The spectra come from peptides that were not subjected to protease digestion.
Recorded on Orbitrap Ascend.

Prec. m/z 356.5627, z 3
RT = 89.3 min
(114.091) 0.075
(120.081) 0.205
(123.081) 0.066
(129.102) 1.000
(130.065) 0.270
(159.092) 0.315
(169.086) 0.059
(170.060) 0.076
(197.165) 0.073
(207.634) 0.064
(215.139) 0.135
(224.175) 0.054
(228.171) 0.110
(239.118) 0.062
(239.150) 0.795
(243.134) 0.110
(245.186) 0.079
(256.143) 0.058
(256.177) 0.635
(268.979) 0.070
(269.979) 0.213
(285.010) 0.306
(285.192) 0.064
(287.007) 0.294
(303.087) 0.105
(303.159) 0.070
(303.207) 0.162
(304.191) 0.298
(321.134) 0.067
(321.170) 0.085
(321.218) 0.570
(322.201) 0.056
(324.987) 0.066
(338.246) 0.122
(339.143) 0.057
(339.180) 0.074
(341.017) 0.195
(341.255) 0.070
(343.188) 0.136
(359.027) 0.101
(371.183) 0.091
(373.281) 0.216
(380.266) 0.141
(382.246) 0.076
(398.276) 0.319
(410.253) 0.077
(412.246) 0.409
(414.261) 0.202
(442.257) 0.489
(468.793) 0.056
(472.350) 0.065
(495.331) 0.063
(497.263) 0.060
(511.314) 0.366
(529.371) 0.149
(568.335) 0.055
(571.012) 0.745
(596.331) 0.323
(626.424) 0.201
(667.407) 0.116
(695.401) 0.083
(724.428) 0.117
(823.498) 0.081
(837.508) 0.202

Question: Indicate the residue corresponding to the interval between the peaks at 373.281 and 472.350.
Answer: The gap amounts to 99.069; the matching residue is valine (V) at residue mass 99.068.

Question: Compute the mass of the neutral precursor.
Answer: It comes to 1066.666 Da, via (m/z − 1.00728) × 3.

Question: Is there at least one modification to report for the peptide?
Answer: None.

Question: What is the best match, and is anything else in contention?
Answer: VRWPGVKLL (confidence 0.99)

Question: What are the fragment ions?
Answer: y2 = 245.186 | y3 = 373.281 | y4 = 472.350 | y5 = 529.371 | y6 = 626.424 | b2 = 256.177 | b3 = 442.257 | b5 = 596.331 | b6 = 695.401 | b7 = 823.498 | b8²⁺ = 468.793 | y1-H2O = 114.091 | b2-NH3 = 239.150 | b2-NH3²⁺ = 120.081 | a3 = 414.261 | a5 = 568.335 | a6 = 667.407 | internal-GVK = 285.192 | internal-VKL = 341.255 | internal-PGVK = 382.246 | internal-GVKL = 398.276 | internal-PGVKL = 495.331 | internal-RWPG = 497.263 | imm W = 159.092

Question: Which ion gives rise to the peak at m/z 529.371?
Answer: m/z 529.371 represents y5, namely the last 5 residues (GVKLL), charge 1+.

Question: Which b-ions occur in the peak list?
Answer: b2, b3, b5, b6, b7 and b8.

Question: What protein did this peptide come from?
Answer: General vesicular transport factor p115 (USO1, O60763), residues 138 to 146.

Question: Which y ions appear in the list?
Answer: y2, y3, y4, y5 and y6.